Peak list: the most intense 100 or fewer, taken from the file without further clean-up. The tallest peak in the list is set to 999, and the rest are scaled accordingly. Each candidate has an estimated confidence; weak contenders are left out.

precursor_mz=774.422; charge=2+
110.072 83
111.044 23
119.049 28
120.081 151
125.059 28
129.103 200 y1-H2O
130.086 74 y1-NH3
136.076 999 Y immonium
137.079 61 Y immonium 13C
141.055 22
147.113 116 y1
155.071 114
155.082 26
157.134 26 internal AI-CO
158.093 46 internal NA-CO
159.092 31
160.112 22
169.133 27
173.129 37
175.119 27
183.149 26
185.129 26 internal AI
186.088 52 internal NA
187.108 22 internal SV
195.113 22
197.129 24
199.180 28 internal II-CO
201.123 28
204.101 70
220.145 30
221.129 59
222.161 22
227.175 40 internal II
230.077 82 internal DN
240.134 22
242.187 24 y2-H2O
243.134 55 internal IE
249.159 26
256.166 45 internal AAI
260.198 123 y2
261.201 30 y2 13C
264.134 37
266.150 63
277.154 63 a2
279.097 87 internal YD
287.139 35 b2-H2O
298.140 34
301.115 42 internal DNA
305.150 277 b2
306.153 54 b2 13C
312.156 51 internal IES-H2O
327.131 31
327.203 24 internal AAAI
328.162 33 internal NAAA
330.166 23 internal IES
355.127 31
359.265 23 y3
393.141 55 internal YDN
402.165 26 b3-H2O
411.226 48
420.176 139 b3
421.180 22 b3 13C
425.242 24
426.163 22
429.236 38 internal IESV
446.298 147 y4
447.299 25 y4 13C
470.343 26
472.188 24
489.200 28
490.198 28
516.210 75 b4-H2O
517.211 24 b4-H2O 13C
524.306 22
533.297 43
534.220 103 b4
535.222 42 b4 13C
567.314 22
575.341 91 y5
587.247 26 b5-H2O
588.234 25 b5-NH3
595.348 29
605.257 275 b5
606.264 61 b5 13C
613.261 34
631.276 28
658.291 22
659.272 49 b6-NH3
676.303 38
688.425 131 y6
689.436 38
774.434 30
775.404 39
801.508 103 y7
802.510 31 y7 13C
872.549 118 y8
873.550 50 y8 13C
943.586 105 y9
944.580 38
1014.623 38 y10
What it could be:
* [+27.9949]-LYDNAAAIIESVIK - favoured, 75%
Precursor neutral mass: 1546.829 Da

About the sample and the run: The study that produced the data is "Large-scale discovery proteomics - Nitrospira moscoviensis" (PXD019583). Sample origin: Nitrospira moscoviensis. Sample conditions: strain: M-1; genome: NZ_CP011801.1; material: cells; medium: NOB mineral salts medium with nitrite; setting: membrane bioreactor, steady state; extract: membrane protein fraction (DDM solubilised). Proteolysis was carried out with trypsin. Mass spectrometer: Q Exactive.